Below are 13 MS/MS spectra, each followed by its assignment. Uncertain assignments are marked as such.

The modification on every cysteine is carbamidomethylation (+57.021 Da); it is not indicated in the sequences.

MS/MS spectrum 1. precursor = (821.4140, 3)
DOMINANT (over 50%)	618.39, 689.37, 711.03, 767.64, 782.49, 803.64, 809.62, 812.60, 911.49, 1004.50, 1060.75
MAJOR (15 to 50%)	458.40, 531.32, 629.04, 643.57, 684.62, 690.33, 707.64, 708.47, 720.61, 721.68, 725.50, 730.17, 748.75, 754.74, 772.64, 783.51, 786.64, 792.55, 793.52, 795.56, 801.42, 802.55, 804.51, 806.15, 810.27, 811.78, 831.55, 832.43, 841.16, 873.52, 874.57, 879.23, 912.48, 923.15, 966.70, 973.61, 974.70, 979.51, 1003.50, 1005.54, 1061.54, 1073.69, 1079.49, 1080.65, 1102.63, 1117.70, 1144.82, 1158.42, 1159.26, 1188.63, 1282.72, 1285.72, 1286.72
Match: QTLPEADKEFN[+0.9840]AIMALASEVQR (45%); Q[+0.9840]TLPEADKEFNAIMALASEVQR (35%); other (20%)
Positional isomers that this scan does not fully resolve.
Fragment annotation (best match):
531.32,y_4
618.39,y_5
689.37,y_6
690.33,y_6 isotope
707.64,y_19^3
730.17,b_13^2
795.56,b_14^2
802.55,y_7
873.52,y_8
874.57,y_8 isotope
923.15,b_17^2
966.70,b_18^2
1004.50,y_9
1005.54,y_9 isotope
1060.75,y_19^2
1080.65,b_20^2
1117.70,y_10
1144.82,b_21^2
1188.63,y_11

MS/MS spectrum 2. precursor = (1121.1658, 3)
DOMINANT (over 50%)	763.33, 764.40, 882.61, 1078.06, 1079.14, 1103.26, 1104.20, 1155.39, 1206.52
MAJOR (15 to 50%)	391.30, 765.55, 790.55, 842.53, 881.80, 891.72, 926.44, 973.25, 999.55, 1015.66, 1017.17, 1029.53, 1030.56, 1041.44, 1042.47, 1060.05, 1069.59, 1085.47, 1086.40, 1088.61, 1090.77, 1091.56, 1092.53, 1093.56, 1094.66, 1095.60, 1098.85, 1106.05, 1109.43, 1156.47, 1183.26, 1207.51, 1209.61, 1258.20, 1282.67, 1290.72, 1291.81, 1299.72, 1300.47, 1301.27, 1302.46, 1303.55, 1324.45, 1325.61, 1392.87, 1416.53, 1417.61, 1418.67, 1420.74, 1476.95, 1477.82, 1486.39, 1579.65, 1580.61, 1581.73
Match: VKFDAN[+0.9840]GDIMDPTYDVYNFNDYPGSMPFK (80%); other (20%)
Fragment annotation:
391.30,y_3
763.33,y_7
764.40,y_7 isotope
790.55,y_13^2
842.53,b_15^2
891.72,b_16^2
926.44,y_8
973.25,b_17^2
1029.53,y_17^2
1030.56,b_18^2
1041.44,y_9
1078.06,y_18^2
1155.39,y_10
1156.47,y_10 isotope
1209.61,b_21-H2O^2
1300.47,b_22^2
1302.46,y_11
1303.55,y_11 isotope
1416.53,y_12
1417.61,y_12 isotope
1420.74,b_25^2
1486.39,b_26^2
1579.65,y_13

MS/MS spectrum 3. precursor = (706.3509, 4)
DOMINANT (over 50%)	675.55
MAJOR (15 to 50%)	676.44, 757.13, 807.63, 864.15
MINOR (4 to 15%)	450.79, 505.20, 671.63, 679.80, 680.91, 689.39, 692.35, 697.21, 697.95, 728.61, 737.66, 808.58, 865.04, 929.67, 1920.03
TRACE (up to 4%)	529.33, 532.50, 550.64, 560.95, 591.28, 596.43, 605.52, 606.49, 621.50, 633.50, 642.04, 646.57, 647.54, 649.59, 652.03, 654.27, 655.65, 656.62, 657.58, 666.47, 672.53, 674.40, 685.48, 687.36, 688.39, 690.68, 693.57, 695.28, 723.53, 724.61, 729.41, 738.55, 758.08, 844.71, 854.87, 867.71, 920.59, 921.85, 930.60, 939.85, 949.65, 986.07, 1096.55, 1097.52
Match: YKDTLACLMITYPSTN[+0.9840]GVFDKEVR (40%); other (60%)
Fragment annotation:
450.79,y_12^3
505.20,y_13^3
605.52,b_10^2
621.50,b_5
666.47,y_12-H2O^2
675.55,y_12^2
692.35,b_6
737.66,b_12^2
757.13,y_13^2
807.63,y_14^2
864.15,y_15^2
929.67,y_16^2
949.65,y_8
986.07,y_17^2
1096.55,b_9

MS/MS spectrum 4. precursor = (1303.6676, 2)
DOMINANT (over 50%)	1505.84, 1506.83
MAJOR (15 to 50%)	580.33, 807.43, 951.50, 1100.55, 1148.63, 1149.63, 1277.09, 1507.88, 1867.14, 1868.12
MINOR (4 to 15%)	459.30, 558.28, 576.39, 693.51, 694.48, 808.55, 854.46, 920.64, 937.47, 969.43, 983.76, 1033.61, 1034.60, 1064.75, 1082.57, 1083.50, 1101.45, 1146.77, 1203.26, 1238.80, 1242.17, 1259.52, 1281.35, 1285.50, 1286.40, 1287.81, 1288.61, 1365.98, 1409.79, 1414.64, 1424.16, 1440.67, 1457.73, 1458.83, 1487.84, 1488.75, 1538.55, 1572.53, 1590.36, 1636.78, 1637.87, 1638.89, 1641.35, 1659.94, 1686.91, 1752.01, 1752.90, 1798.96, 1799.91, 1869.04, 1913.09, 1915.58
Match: SLLYVYDDMPLFDLLNIFQTGK isolated at M+1 (99%)
Theoretical neutral mass: 2604.3186 Da
Fragment annotation:
459.30,b_4-H2O
558.28,b_5-H2O
576.39,b_5
580.33,y_5
693.51,y_6
807.43,y_7
808.55,y_7 isotope
854.46,b_7
920.64,y_8
951.50,b_8-H2O
969.43,b_8
1033.61,y_9
1034.60,y_9 isotope
1082.57,b_9-H2O
1100.55,b_9
1101.45,b_9 isotope
1146.77,y_19^2
1148.63,y_10
1149.63,y_10 isotope
1203.26,y_20^2
1440.67,b_12-NH3
1457.73,b_12
1458.83,b_12 isotope
1487.84,y_13-H2O
1505.84,y_13
1506.83,y_13 isotope
1636.78,y_14
1637.87,y_14 isotope
1752.01,y_15
1752.90,y_15 isotope
1798.96,b_15
1799.91,b_15 isotope
1867.14,y_16
1868.12,y_16 isotope
1913.09,b_16

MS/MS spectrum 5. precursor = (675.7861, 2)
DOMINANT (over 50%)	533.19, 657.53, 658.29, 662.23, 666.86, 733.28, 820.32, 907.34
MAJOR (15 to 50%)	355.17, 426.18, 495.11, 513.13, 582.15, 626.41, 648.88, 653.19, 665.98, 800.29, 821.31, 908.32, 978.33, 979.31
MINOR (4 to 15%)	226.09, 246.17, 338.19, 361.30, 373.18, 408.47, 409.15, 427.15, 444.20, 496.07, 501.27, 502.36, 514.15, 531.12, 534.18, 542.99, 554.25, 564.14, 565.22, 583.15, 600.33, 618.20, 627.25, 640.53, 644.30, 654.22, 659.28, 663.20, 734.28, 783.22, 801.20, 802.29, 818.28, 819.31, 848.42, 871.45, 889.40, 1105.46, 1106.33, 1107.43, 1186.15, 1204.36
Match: ENEASSAEN[+0.9840]GDVK (95%)
Theoretical neutral mass: 1349.5583 Da
Fragment annotation:
226.09,b_2-H2O
246.17,y_2
355.17,b_3-H2O
361.30,y_3
373.18,b_3
426.18,b_4-H2O
444.20,b_4
513.13,b_5-H2O
531.12,b_5
533.19,y_5
534.18,y_5 isotope
554.25,y_11^2
618.20,b_6
644.30,y_6-H2O
662.23,y_6
663.20,y_6 isotope
666.86,precursor-H2O^2
733.28,y_7
734.28,y_7 isotope
800.29,b_8-H2O
818.28,b_8
819.31,b_8 isotope
820.32,y_8
821.31,y_8 isotope
889.40,y_9-H2O
907.34,y_9
908.32,y_9 isotope
978.33,y_10
979.31,y_10 isotope
1105.46,b_11
1106.33,b_11 isotope
1107.43,y_11
1204.36,b_12

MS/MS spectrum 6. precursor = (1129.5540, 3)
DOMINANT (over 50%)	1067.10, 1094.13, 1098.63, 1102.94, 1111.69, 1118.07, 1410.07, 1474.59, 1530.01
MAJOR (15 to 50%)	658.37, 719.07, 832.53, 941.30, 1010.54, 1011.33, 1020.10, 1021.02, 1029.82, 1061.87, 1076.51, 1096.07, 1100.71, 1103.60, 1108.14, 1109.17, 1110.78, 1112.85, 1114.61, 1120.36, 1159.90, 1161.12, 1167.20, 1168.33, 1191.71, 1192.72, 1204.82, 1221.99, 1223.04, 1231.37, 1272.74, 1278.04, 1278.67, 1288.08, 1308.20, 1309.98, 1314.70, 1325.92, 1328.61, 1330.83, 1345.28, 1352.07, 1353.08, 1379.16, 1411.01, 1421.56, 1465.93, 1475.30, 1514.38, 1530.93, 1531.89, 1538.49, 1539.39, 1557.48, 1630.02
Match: GPGVQEDELQSILNYLSTLHEDDNLMDVLK isolated at M+1 (75%); GPGVQEDELQ[+0.9840]SILNYLSTLHEDDNLMDVLK (10%); other (15%)
The extra dalton could be deamidation or an isotope peak.
Fragment annotation (best match):
832.53,y_7
1010.54,y_17^2
1029.82,b_19^2
1067.10,y_18^2
1167.20,y_20^2
1191.71,y_10
1231.37,y_21^2
1278.04,b_23^2
1278.67,y_22-H2O^2
1288.08,y_22^2
1325.92,b_24-H2O^2
1328.61,y_11
1352.07,y_23^2
1410.07,y_24^2
1474.59,y_25^2
1514.38,b_27^2
1538.49,y_26^2
1630.02,y_14

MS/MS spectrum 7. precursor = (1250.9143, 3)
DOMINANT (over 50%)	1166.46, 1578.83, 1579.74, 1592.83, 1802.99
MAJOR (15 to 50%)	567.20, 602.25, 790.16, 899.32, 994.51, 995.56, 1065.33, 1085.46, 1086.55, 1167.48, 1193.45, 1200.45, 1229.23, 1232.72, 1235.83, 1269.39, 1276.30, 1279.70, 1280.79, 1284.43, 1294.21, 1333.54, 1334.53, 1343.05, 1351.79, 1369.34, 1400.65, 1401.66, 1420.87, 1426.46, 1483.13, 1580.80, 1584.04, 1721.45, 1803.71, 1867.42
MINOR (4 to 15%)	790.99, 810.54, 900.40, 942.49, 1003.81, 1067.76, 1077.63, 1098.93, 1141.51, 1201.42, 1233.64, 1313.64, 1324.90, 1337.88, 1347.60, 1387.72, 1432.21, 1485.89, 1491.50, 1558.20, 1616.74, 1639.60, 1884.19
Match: APEMEDILWDSLTDSYTGFPMAITAENLAEQYK isolated at M+1 (50%); APEMEDILWDSLTDSYTGFPMAITAEN[+0.9840]LAEQYK (30%); other (20%)
The extra dalton could be deamidation or an isotope peak.
Fragment annotation (best match):
567.20,y_4
899.32,b_8
900.40,b_8 isotope
942.49,y_17^2
994.51,y_8
1065.33,y_9
1067.76,y_19^2
1077.63,b_19-H2O^2
1085.46,b_9
1086.55,b_19^2
1166.46,y_10
1167.48,y_10 isotope
1200.45,b_10
1201.42,b_10 isotope
1269.39,b_11-H2O
1279.70,y_11
1333.54,y_24^2 or y_12-NH3
1343.05,b_24^2
1400.65,b_12
1401.66,b_12 isotope
1426.46,y_25^2
1483.13,y_26^2
1578.83,y_14
1579.74,y_14 isotope
1616.74,b_14

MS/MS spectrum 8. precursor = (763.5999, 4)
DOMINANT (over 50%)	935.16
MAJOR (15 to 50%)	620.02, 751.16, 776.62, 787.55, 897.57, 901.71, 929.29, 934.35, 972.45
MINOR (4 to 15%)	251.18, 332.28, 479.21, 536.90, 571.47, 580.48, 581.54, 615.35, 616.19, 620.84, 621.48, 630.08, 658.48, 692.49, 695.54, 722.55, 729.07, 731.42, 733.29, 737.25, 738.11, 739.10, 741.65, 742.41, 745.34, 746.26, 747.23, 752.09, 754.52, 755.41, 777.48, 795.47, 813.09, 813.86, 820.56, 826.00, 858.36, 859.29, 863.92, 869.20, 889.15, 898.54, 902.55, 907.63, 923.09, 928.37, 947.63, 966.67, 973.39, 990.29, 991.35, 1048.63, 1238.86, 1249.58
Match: HIVINN[+0.9840]GAHDSVGGQPTDAGNHEDFSFSK (80%); HIVIN[+0.9840]NGAHDSVGGQPTDAGNHEDFSFSK (10%)
Positional isomers that this scan does not fully resolve.
Fragment annotation (best match):
251.18,b_2
332.28,b_3-H2O
479.21,b_9^2
536.90,b_10^2
580.48,b_11^2
615.35,y_5
620.02,y_11^2
658.48,b_13^2
692.49,b_6
731.42,b_7-H2O
751.16,b_15^2
776.62,y_14^2
787.55,y_23^3
820.56,b_8
859.29,y_7
863.92,y_25^3
869.20,y_16^2
897.57,y_17^2
901.71,y_26^3
907.63,b_18^2
972.45,y_28^3

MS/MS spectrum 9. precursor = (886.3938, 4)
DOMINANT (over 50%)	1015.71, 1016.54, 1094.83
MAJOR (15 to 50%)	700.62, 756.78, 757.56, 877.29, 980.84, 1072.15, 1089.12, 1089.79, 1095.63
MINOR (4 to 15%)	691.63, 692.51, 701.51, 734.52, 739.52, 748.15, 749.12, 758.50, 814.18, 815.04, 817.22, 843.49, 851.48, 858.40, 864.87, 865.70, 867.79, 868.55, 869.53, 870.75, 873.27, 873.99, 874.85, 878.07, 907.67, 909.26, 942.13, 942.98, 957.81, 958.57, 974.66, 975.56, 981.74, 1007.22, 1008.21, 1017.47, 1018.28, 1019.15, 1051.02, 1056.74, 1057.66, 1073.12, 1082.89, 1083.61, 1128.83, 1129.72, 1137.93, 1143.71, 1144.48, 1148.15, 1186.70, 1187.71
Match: LFNDIDTHNTNNIDTGELCEYFSN[+0.9840]HLGEMK (40%); LFNDIDTHNTNN[+0.9840]IDTGELCEYFSNHLGEMK (15%); LFNDIDTHNTN[+0.9840]NIDTGELCEYFSNHLGEMK (10%); LFNDIDTHN[+0.9840]TNNIDTGELCEYFSNHLGEMK (5%); other (30%)
Positional isomers that this scan does not fully resolve.
Fragment annotation (best match):
1015.71,y_17^2
1089.12,b_28^3 or y_28-H2O^3
1094.83,b_19^2 or y_28^3
1129.72,y_19^2
1186.70,y_20^2

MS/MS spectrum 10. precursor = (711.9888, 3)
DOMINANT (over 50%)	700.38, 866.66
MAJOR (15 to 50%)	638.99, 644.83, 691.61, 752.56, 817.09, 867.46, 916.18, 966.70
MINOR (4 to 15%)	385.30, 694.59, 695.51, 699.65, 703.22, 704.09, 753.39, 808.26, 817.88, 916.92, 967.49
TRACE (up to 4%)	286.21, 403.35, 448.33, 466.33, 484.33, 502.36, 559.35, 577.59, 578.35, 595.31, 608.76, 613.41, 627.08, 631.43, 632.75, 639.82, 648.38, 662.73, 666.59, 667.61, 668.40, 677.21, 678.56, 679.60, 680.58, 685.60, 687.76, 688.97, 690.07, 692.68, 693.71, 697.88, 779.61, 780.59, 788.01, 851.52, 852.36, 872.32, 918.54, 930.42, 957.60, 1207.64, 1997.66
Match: TTTVVEN[+0.9840]GDVSHESQESSAR (95%)
Theoretical neutral mass: 2132.9458 Da
Fragment annotation:
286.21,b_3-H2O
385.30,b_4-H2O
403.35,b_4
484.33,b_5-H2O
502.36,b_5
608.76,y_11^2
613.41,b_6-H2O
631.43,b_6
638.99,y_18-H2O^3 or y_18-NH3^3
644.83,y_18^3
666.59,y_12^2
678.56,y_19^3
694.59,y_13^2
752.56,y_14^2
808.26,y_15-H2O^2 or y_15-NH3^2
817.09,y_15^2
866.66,y_16^2
916.18,y_17^2
966.70,y_18^2

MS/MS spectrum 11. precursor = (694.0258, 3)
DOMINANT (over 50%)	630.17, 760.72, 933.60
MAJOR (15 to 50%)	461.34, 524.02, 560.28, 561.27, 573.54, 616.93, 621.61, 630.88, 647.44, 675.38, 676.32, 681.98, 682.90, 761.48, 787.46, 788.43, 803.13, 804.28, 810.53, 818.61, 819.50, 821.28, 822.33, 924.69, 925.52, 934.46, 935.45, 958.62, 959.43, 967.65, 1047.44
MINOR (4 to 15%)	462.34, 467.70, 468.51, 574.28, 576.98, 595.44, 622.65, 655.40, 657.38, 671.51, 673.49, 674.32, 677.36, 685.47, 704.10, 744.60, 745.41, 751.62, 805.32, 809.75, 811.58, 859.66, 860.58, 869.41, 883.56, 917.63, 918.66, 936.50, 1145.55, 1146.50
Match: TLEDN[+0.9840]TFPQVFNIVNTVK (95%)
Theoretical neutral mass: 2079.0524 Da
Fragment annotation:
461.34,y_4
560.28,y_5
573.54,b_10^2
630.17,y_11^2
647.44,b_11^2
655.40,y_6-H2O
673.49,y_6
760.72,b_13^2
787.46,y_7
810.53,b_14^2
822.33,b_7
869.41,y_15^2
933.60,y_16^2
958.62,b_17-H2O^2
967.65,b_17^2
1047.44,b_9
1146.50,b_10

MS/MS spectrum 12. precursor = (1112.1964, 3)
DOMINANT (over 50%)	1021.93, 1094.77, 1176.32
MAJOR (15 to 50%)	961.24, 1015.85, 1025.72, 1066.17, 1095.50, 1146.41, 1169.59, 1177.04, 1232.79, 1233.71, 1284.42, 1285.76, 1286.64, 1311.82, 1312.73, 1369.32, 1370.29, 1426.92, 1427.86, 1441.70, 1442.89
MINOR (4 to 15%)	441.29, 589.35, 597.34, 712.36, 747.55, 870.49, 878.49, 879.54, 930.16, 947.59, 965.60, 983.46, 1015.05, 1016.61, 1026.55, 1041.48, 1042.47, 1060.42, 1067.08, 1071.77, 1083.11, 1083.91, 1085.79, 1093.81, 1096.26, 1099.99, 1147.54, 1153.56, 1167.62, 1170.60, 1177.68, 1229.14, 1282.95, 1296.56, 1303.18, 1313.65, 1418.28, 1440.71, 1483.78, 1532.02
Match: VGDPLDDGTLYGPLHSQQGVDQ[+0.9840]YFAALEEAK (75%); VGDPLDDGTLYGPLHSQ[+0.9840]QGVDQYFAALEEAK (10%); VGDPLDDGTLYGPLHSQQ[+0.9840]GVDQYFAALEEAK (10%); VGDPLDDGTLYGPLHSQQGVDQYFAALEEAK isolated at M+1 (5%)
Fragment annotation (best match):
589.35,y_5
597.34,b_6
712.36,b_7
870.49,b_9
878.49,y_8
947.59,b_18^2
965.60,b_10-H2O
983.46,b_10
1021.93,y_28^3
1025.72,b_20^2
1041.48,y_9
1042.47,y_9 isotope
1060.42,y_29^3
1083.11,b_21^2
1094.77,y_20^2
1146.41,b_11
1153.56,y_10-NH3
1167.62,y_21-H2O^2
1176.32,y_21^2
1229.14,b_23^2
1285.76,y_11
1311.82,y_24^2
1369.32,y_25^2
1418.28,y_26-H2O^2
1441.70,y_13
1442.89,y_13 isotope
1483.78,y_27^2

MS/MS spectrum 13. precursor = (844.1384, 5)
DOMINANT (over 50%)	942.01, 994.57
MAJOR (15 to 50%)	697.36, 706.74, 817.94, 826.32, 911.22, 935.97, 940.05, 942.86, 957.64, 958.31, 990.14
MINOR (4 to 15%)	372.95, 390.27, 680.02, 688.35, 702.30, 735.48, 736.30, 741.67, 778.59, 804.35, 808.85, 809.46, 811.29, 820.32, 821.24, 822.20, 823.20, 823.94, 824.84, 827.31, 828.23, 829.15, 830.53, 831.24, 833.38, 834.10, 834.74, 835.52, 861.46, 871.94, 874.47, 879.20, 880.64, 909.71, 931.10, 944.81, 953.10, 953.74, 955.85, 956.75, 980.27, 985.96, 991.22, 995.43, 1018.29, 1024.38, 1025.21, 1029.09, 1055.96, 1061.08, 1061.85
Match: NQM[+15.9949]ADEDSKENDPSSSNQQEEDHGSTEHAEGNPEDVDK isolated at M+1 (25%); NQM[+15.9949]ADEDSKENDPSSSNQQEEDHGSTEHAEGN[+0.9840]PEDVDK (15%); NQM[+15.9949]ADEDSKENDPSSSN[+0.9840]QQEEDHGSTEHAEGNPEDVDK (10%); N[+0.9840]QM[+15.9949]ADEDSKENDPSSSNQQEEDHGSTEHAEGNPEDVDK (10%); other (40%)
Fragment annotation (best match):
390.27,b_3
697.36,b_12^2
702.30,y_6
820.32,b_7
880.64,y_24^3
942.01,y_26^3
1018.29,y_28^3 or b_9-NH3

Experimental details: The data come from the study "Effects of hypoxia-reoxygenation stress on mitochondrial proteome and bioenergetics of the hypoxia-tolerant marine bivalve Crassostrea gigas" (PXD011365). The sample was sourced from Magallana gigas. Digestion of the proteins employed trypsin. Fragments were measured at unit resolution, so match them within 0.5 m/z.